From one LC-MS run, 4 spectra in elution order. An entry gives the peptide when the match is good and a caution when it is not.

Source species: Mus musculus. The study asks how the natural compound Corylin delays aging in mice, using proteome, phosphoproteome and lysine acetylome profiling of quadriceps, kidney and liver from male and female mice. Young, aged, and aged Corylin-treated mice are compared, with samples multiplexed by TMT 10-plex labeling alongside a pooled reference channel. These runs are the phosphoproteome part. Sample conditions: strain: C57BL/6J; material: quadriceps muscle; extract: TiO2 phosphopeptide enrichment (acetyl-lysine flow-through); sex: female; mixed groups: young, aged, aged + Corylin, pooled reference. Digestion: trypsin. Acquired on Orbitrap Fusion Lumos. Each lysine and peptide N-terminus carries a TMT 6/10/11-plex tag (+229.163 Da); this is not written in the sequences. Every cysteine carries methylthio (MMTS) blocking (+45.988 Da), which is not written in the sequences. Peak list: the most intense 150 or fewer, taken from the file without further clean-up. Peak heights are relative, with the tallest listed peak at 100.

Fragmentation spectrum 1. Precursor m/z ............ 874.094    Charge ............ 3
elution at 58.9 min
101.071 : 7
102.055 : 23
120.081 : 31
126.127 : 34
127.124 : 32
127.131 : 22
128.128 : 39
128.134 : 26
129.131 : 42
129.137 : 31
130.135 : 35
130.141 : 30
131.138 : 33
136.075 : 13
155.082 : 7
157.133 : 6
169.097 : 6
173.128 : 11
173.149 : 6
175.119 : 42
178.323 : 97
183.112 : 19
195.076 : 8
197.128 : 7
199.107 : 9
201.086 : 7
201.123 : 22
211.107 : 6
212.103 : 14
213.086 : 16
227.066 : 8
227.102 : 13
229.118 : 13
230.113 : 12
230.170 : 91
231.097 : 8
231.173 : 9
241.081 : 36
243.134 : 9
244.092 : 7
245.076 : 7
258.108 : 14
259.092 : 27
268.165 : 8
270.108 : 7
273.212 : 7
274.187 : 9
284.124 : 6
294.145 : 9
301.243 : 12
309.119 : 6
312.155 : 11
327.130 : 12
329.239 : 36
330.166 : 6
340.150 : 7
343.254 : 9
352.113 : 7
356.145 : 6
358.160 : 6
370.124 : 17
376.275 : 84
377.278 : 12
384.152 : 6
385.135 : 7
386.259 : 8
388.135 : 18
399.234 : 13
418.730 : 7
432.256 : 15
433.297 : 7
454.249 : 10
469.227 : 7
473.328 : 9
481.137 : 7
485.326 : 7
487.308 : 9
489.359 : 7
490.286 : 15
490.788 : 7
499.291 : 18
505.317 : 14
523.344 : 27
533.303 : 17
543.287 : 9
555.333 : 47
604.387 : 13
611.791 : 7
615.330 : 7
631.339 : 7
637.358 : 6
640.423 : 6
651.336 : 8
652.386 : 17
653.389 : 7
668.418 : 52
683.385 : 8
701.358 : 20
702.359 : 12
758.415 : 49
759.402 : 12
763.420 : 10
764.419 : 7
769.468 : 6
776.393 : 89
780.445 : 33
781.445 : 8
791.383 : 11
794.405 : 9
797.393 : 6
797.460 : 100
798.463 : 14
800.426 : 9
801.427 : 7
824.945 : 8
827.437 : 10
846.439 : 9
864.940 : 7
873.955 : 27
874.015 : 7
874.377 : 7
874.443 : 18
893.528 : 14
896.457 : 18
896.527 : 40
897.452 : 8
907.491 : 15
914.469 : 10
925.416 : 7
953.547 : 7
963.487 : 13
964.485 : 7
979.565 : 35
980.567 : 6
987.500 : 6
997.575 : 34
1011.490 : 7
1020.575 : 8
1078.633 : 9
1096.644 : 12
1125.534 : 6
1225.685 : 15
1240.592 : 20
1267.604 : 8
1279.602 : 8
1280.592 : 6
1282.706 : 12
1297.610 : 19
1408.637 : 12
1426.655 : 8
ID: VPEIEVTVEGPNN[Deamidated]SS[Phospho]PQTSAVR
Match confidence: tentative, 60%
Other contenders: VPEIEVTVEGPN[Deamidated]NSS[Phospho]PQTSAVR - doubtful, 30%
Protein: General transcription factor II-I (Gtf2i, Q9ESZ8)
Peaks accounted for under the best match: 101.071: immonium Q; 102.055: immonium E; 126.127: tag reporter; 127.124: tag reporter; 127.131: tag reporter; 128.128: tag reporter; 128.134: tag reporter; 129.131: tag reporter; 129.137: tag reporter; 130.135: tag reporter; 130.141: tag reporter; 131.138: tag reporter; 175.119: y1; 230.170: cleaved tag; 231.173: cleaved tag iso1; 274.187: y2; 284.124: internal EGP; 301.243: a1; 312.155: internal EVT-H2O; 327.130: internal PNN[Deamidated]; 329.239: b1; 330.166: internal EVT; 384.152: internal GPNN[Deamidated]; 432.256: y4; 469.227: internal PEIE; 533.303: y5; 555.333: b3; 640.423: a4; 668.418: b4; 758.415: y7; 769.468: a5; 797.460: b5; 798.463: b5 iso1; 827.437: y8-H3PO4; 896.527: b6; 914.469: y9-H3PO4; 925.416: y8; 979.565: b7-H2O; 980.567: b7-H2O iso1; 997.575: b7; 1078.633: b8-H2O; 1096.644: b8; 1225.685: b9; 1240.592: y12-H3PO4; 1282.706: b10; 1297.610: y13-H3PO4; 1426.655: y14-H3PO4

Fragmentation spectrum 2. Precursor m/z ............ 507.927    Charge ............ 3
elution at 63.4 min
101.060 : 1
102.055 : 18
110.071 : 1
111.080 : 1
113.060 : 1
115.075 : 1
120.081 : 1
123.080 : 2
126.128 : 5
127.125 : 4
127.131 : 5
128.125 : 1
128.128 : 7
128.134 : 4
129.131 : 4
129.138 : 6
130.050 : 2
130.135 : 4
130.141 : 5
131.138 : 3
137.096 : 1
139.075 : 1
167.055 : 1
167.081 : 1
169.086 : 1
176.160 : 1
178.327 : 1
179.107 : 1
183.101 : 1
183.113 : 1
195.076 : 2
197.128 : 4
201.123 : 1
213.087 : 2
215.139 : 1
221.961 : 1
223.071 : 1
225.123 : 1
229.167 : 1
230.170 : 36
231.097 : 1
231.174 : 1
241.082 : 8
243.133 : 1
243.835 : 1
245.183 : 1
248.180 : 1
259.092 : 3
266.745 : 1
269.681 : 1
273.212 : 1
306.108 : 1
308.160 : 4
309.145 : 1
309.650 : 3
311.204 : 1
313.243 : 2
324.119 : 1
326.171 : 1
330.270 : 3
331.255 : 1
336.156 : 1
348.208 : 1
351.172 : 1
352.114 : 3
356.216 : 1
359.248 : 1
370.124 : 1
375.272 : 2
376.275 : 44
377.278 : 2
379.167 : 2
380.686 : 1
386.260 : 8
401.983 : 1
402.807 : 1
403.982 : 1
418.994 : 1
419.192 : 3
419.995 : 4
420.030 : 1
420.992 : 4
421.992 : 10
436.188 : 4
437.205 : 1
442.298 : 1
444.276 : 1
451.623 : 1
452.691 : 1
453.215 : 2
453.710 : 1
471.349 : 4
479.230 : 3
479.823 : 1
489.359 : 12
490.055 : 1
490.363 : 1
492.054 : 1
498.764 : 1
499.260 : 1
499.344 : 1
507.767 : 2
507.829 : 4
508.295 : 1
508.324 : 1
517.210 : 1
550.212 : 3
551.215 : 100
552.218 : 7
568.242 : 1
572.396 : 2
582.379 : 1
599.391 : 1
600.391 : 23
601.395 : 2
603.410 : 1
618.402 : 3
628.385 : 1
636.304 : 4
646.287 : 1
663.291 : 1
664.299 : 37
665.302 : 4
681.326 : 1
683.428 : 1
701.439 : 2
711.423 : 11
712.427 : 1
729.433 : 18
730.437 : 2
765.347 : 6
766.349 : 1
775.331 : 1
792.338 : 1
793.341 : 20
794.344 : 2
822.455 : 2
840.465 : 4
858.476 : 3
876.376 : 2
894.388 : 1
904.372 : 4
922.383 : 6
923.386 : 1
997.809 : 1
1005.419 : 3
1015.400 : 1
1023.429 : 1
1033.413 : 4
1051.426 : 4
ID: CGDLEE[Dehydrated]ELK
Match confidence: tentative, 55%
Other contenders: CGDLEEE[Dehydrated]LK - doubtful, 35%
The doubt is over which residue is modified.
Peaks accounted for under the best match: 102.055: immonium E; 126.128: tag reporter; 127.125: tag reporter; 127.131: tag reporter; 128.125: tag reporter; 128.128: tag reporter; 128.134: tag reporter; 129.131: tag reporter; 129.138: tag reporter; 130.135: tag reporter; 130.141: tag reporter; 131.138: tag reporter; 213.087: internal EE[Dehydrated]-CO; 215.139: internal LE-CO; 223.071: internal EE[Dehydrated]-H2O; 225.123: internal LE-H2O; 230.170: cleaved tag; 231.174: cleaved tag iso1; 241.082: internal EE[Dehydrated]; 243.133: internal LE; 245.183: y2 2+; 351.172: a1; 352.114: internal EE[Dehydrated]E-H2O; 356.216: y4-H2O 2+; 359.248: y1-NH3; 370.124: internal EE[Dehydrated]E; 376.275: y1; 377.278: y1 iso1; 379.167: b1; 436.188: b2; 471.349: y2-H2O; 489.359: y2; 490.363: y2 iso1; 551.215: b3; 552.218: b3 iso1; 600.391: y3-H2O; 601.395: y3-H2O iso1; 618.402: y3; 636.304: a4; 646.287: b4-H2O; 664.299: b4; 665.302: b4 iso1; 711.423: y4-H2O; 712.427: y4-H2O iso1; 729.433: y4; 730.437: y4 iso1; 765.347: a5; 766.349: a5 iso1; 775.331: b5-H2O; 793.341: b5; 794.344: b5 iso1; 840.465: y5-H2O; 858.476: y5; 876.376: a6; 904.372: b6; 1005.419: a7; 1015.400: b7-H2O; 1033.413: b7

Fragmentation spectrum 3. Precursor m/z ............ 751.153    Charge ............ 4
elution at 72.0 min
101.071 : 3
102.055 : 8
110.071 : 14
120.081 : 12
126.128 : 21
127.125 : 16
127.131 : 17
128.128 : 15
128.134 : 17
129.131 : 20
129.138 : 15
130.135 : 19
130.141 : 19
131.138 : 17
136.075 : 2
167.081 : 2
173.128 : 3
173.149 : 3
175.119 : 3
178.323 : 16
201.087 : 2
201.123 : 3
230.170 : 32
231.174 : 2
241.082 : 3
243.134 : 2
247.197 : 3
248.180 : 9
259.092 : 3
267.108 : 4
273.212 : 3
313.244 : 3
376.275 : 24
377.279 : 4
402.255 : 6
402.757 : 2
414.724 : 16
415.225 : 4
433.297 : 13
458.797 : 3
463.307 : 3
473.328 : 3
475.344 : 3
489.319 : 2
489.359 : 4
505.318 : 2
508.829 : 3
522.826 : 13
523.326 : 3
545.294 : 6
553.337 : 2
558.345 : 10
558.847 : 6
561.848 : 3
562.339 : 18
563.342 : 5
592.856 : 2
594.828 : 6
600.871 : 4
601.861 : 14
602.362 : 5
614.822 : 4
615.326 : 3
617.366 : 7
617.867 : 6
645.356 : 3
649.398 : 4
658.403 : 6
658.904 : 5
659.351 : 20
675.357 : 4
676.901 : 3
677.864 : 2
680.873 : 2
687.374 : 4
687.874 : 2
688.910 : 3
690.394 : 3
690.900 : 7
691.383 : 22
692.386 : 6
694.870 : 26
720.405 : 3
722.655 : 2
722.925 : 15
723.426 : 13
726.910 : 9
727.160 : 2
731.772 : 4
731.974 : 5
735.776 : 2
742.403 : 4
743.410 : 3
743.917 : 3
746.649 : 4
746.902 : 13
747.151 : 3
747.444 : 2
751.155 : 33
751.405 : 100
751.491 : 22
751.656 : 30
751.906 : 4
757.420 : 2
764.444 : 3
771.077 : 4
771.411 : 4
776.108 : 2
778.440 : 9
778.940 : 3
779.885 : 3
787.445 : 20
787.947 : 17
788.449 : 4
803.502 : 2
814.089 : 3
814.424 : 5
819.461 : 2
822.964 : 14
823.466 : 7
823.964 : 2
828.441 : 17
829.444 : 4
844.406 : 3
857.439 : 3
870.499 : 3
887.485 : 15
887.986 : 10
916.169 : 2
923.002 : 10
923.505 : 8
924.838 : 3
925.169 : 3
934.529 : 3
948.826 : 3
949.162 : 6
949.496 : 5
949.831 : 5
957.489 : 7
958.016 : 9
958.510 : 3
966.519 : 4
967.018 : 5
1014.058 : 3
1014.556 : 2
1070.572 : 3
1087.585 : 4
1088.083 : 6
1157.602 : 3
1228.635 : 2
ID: KSELQASLEEAEASLEHEEGK
Match confidence: confident, 99%
PTMs: only the fixed ones
Formula: C120[13C]12H216N29[15N]3O46
Calculated mass: 3000.5860 Da
Explained intensity: 74%
Protein: Myosin-4 (Myh4, Q5SX39)
Peaks accounted for: 101.071: immonium Q; 102.055: immonium E; 110.071: immonium H; 126.128: tag reporter; 127.125: tag reporter; 127.131: tag reporter; 128.128: tag reporter; 128.134: tag reporter; 129.131: tag reporter; 129.138: tag reporter; 130.135: tag reporter; 130.141: tag reporter; 131.138: tag reporter; 173.128: internal SL-CO; 201.087: internal EA; 201.123: internal SL; 230.170: cleaved tag; 231.174: cleaved tag iso1; 241.082: internal EE-H2O; 243.134: internal EL; 259.092: internal EE; 267.108: internal EH; 376.275: y1; 377.279: y1 iso1; 402.255: b3 2+; 402.757: b3 2+ iso1; 414.724: y5 2+; 415.225: y5 2+ iso1; 433.297: y2; 458.797: b4 2+; 522.826: b5 2+; 523.326: b5 2+ iso1; 558.345: b6 2+; 558.847: b6 2+ iso1; 562.339: y3; 563.342: y3 iso1; 592.856: b7-H2O 2+; 601.861: b7 2+; 602.362: b7 2+ iso1; 614.822: y9 2+; 615.326: y9 2+ iso1; 649.398: b8-H2O 2+; 658.403: b8 2+; 658.904: b8 2+ iso1; 691.383: y4; 692.386: y4 iso1; 722.925: b9 2+; 723.426: b9 2+ iso1; 746.649: p-H2O 4+; 746.902: p-NH3 4+; 747.151: p-NH3 4+ iso1; 751.155: p 4+; 751.405: p 4+ iso1; 751.656: p 4+ iso2; 751.906: p 4+ iso3; 771.077: b17 3+; 771.411: b17 3+ iso1; 778.440: b10-H2O 2+; 778.940: b10-H2O 2+ iso1; 787.445: b10 2+; 787.947: b10 2+ iso1; 788.449: b10 2+ iso2; 803.502: b3; 814.089: b18 3+; 814.424: b18 3+ iso1; 822.964: b11 2+; 823.466: b11 2+ iso1; 823.964: b11 2+ iso2; 828.441: y5; 829.444: y5 iso1; 887.485: b12 2+; 887.986: b12 2+ iso1; 923.002: b13 2+; 923.505: b13 2+ iso1; 957.489: y6; 966.519: b14 2+; 967.018: b14 2+ iso1; 1014.058: b15-H2O 2+; 1014.556: b15-H2O 2+ iso1; 1070.572: y7; 1087.585: b16 2+; 1088.083: b16 2+ iso1; 1157.602: y8; 1228.635: y9

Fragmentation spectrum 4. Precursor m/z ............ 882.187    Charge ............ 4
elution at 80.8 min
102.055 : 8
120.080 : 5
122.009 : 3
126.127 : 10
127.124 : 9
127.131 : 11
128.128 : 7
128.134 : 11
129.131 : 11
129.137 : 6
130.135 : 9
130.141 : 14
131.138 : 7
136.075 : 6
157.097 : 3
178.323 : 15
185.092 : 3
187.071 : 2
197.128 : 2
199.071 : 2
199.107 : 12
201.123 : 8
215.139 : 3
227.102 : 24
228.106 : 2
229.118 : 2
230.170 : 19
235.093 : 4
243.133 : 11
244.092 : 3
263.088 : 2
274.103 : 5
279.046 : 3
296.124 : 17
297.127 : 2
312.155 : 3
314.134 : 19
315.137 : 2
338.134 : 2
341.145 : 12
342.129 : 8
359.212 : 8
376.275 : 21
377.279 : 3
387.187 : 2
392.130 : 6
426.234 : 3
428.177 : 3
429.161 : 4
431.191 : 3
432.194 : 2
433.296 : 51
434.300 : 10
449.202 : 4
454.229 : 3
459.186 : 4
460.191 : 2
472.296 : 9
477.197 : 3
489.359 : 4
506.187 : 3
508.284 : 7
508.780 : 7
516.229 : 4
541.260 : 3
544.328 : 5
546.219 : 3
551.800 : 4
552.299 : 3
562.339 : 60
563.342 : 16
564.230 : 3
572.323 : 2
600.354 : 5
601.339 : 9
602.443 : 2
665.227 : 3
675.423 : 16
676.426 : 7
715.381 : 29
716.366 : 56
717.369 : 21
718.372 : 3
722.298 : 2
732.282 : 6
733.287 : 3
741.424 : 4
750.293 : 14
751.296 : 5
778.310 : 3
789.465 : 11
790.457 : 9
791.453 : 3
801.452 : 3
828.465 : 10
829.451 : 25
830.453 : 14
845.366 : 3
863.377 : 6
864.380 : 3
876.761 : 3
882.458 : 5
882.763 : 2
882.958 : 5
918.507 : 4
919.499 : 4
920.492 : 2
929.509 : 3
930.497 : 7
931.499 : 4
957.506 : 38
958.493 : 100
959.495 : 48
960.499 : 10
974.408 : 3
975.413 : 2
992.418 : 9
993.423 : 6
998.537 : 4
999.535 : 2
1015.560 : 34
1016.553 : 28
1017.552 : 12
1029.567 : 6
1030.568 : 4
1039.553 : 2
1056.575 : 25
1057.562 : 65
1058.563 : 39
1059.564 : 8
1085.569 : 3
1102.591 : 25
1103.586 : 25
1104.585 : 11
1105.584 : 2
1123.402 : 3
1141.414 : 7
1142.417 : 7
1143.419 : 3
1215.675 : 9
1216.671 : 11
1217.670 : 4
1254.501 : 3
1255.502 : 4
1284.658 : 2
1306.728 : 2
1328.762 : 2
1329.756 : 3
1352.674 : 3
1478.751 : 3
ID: ELQ[Deamidated]DIEVPESYSGELECIISPENIEGK
Match confidence: leaning, 80%
Other contenders: ELQDIEVPESYSGELECIISPENIEGK at M+1 - doubtful, 15%
Either deamidation, or the instrument picked a heavier isotope.
Protein: Titin (Ttn, A2ASS6)
Peaks accounted for under the best match: 102.055: immonium E; 126.127: tag reporter; 127.124: tag reporter; 127.131: tag reporter; 128.128: tag reporter; 128.134: tag reporter; 129.131: tag reporter; 129.137: tag reporter; 130.135: tag reporter; 130.141: tag reporter; 131.138: tag reporter; 136.075: immonium Y; 157.097: internal SP-CO; 185.092: internal SP; 187.071: internal GE; 197.128: internal VP; 199.107: internal PE-CO; 201.123: internal IS; 215.139: internal LQ[Deamidated]-CO; 227.102: internal PE; 228.106: internal PE iso1; 229.118: internal DI; 230.170: cleaved tag; 235.093: internal CI-CO; 243.133: internal LQ[Deamidated]; 244.092: internal EN; 263.088: internal CI; 274.103: internal SGE; 279.046: internal EC; 296.124: internal PES-H2O; 297.127: internal PES-H2O iso1; 314.134: internal PES; 315.137: internal PES iso1; 338.134: internal SYS; 341.145: internal PEN; 359.212: b1; 376.275: y1; 377.279: y1 iso1; 387.187: internal SGEL; 392.130: internal LEC; 428.177: internal SPEN; 433.296: y2; 434.300: y2 iso1; 454.229: internal PENI; 472.296: b2; 477.197: internal PESY; 508.284: y7 2+; 544.328: y3-H2O; 551.800: y8 2+; 552.299: y8 2+ iso1; 562.339: y3; 563.342: y3 iso1; 564.230: internal PESYS; 601.339: b3; 675.423: y4; 676.426: y4 iso1; 716.366: b4; 717.369: b4 iso1; 718.372: b4 iso2; 789.465: y5; 801.452: a5; 829.451: b5; 830.453: b5 iso1; 918.507: y6; 930.497: a6; 931.499: a6 iso1; 958.493: b6; 959.495: b6 iso1; 960.499: b6 iso2; 998.537: y7-NH3; 999.535: y7-NH3 iso1; 1015.560: y7; 1029.567: a7; 1030.568: a7 iso1; 1039.553: b7-H2O; 1057.562: b7; 1058.563: b7 iso1; 1059.564: b7 iso2; 1085.569: y8-NH3; 1102.591: y8; 1103.586: y8 iso1; 1104.585: y8 iso2; 1105.584: y8 iso3; 1215.675: y9; 1216.671: y9 iso1; 1217.670: y9 iso2; 1328.762: y10; 1329.756: y10 iso1; 1352.674: b10-H2O